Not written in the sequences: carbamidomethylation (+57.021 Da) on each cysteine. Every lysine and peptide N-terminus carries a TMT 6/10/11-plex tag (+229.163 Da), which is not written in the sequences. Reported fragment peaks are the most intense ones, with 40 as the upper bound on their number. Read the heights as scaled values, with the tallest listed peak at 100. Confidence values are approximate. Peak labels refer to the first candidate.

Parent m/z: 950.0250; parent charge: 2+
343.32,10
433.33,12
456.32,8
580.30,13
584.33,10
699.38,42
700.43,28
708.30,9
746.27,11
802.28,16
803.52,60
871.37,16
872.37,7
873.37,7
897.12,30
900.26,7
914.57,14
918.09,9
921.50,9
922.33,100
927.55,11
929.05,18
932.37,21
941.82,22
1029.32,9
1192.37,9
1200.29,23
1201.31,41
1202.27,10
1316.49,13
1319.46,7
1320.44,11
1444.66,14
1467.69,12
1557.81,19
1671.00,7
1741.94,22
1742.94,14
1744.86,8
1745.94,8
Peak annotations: 699.38 b4, 1200.29 y8, 941.82 precursor-NH3++, 871.37 y5, 580.30 y3, 433.33 y2, 343.32 b1, 584.33 b3, 708.30 y4, 456.32 b2, 1319.46 b9, 900.26 b6
Proposed peptides: {"LIQDSNQYQFGK": "99%"}
PTMs: only the fixed ones | Monoisotopic mass: 1898.0304 Da | Mass error: +2.7 ppm | Matched intensity: 25% | Backbone bonds with an ion: 9 of 11 | From protein: Unconventional myosin-Vc (MYO5C, Q9NQX4) | Measured neutral mass: 1898.035 Da | Residues whose order the peaks leave open: S5-N6, G11-K12

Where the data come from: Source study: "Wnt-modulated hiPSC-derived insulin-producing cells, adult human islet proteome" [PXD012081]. Taxonomy: Homo sapiens. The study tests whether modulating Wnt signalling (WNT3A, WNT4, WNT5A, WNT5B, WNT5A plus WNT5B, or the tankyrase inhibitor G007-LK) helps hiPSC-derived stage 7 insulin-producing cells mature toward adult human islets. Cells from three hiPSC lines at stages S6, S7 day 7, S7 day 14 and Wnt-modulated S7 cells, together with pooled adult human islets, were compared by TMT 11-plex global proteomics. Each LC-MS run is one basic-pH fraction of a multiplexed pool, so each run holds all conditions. Sample conditions: run type: fraction series; material: hiPSC-derived pancreatic endocrine cells and adult pancreatic islets (mixed in TMT pool); extract: basic pH reversed-phase peptide fraction. Cleaved with trypsin. Measured on Orbitrap Fusion (CID). Fragments were measured at unit resolution, so match them within 0.5 m/z.